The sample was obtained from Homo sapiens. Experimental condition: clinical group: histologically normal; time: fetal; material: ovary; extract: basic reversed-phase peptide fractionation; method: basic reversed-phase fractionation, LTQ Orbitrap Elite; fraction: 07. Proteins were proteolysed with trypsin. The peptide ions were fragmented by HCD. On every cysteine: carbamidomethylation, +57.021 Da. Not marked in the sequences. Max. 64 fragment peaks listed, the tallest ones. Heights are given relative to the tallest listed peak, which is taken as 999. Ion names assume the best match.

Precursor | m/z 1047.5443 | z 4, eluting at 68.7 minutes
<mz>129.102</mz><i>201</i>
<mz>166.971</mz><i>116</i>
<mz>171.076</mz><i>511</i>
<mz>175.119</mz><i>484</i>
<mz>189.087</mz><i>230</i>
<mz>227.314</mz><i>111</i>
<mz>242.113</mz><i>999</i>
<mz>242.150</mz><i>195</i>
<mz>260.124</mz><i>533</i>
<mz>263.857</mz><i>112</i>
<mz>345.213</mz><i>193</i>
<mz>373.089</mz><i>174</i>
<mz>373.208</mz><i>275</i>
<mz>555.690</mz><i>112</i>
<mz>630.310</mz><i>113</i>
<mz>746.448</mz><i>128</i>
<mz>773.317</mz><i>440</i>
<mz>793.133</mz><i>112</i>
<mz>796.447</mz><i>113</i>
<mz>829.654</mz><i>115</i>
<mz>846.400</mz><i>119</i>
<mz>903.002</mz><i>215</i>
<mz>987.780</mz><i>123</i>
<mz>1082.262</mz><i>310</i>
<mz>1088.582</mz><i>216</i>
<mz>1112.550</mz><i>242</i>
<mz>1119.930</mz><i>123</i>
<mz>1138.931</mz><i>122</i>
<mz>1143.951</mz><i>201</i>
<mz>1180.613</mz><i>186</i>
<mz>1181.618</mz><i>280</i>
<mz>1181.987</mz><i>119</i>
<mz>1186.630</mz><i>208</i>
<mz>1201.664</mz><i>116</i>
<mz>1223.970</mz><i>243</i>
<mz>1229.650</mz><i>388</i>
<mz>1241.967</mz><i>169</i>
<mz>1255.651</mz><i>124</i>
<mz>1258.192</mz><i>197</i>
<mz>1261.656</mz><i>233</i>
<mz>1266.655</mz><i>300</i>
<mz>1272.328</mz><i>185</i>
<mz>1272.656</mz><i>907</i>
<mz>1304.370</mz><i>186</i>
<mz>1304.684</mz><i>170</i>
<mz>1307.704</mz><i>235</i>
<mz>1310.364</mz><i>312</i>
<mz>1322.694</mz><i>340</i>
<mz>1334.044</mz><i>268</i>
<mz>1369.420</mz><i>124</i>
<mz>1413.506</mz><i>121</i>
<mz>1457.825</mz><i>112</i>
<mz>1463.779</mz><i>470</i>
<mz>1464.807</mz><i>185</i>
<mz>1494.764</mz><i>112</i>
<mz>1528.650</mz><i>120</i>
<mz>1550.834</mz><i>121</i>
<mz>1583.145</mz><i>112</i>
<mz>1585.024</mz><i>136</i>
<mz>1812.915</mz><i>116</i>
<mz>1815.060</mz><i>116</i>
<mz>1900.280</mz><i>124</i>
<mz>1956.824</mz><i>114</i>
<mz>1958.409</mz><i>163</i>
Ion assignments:
171.08 b2-H2O
175.12 y1
189.09 b2
242.11 b3-H2O
242.15 internal-LQ
260.12 b3
345.21 a4
373.21 b4
630.31 b6
796.45 y13++
903.00 y15++
1088.58 y18++
1119.93 y28+++
1181.62 b31+++
1186.63 y30+++
1201.66 y20++
1229.65 y31+++
1258.19 y21++
1272.33 y32+++
1307.70 y10
1322.69 y22++
1463.78 y12
Peptide: TSALQEEADSIQRNELLLNQEVNKGVKEEIYNLKDR
Reliability: probable, 90%
Modified residues: none
Formula: C178H296N52O64
Mass error: -0.6 ppm
Cleavages seen: 16 of 35
Neutral mass: 4186.148 Da